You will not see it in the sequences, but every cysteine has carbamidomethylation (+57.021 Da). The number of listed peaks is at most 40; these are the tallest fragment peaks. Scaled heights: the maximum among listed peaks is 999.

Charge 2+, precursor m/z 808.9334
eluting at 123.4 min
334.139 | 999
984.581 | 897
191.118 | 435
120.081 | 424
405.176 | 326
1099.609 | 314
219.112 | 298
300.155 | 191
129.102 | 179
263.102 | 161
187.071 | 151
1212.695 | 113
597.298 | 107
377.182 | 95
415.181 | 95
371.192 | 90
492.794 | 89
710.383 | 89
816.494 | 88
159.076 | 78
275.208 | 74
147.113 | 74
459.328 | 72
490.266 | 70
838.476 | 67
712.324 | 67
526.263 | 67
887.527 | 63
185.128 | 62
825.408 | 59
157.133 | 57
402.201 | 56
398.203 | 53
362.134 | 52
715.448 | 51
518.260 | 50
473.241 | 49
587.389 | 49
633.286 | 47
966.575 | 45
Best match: AFDALDPATQQALKK
Confidence: 0.99
Modified residues: none | Precursor mass error: -2.9 ppm | Explained intensity: 93% | Bond coverage: 12 of 14 | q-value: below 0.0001 | Neutral mass: 1615.852 Da | Residues whose order the peaks leave open: A1-F2, A12-L13
Interpreted peaks: 147.113 = y1 +K | 275.208 = y2 +K | 459.328 = y4 +AL | 587.389 = y5 +Q | 715.448 = y6 +Q | 816.494 = y7 +T | 887.527 = y8 +A | 984.581 = y9 +P | 492.794 = y9^2 | 1099.609 = y10 +D | 1212.695 = y11 +L | 219.112 = b2 +AF | 334.139 = b3 +D | 405.176 = b4 +A | 518.260 = b5 +L | 633.286 = b6 +D | 129.102 = y1-H2O | 966.575 = y9-H2O | 712.324 = b7-H2O | 191.118 = a2 | 377.182 = a4 | 490.266 = a5 | 157.133 = internal AL-CO | 159.076 = internal DA-CO | 185.128 = internal AL | 187.071 = internal DA | 263.102 = internal FD | 300.155 = internal DAL | 398.203 = internal PATQ | 415.181 = internal DALD | 526.263 = internal PATQQ | 597.298 = internal PATQQA | 120.081 = imm. F

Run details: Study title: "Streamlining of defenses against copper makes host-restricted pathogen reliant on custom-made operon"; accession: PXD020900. The origin of the sample is Bordetella bronchiseptica. Sample conditions: material: cells; medium: Stainer-Scholte medium. Proteins were digested with trypsin. Acquisition instrument: Q Exactive.